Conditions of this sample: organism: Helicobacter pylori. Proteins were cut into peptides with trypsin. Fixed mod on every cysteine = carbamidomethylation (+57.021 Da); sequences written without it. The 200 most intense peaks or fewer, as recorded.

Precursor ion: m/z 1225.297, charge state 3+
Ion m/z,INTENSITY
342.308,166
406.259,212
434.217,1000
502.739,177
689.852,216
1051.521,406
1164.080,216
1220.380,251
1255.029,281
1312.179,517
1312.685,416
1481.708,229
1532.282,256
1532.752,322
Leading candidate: ELAQGITSNHPEVELIILLVDERPEEVTDMQR
P(correct): 60%
Alternative assignments: another sequence or form 40%
Annotated peaks:
434.22 → y3
1051.52 → b10
1312.18 → y22^2
1312.69 → y22^2+i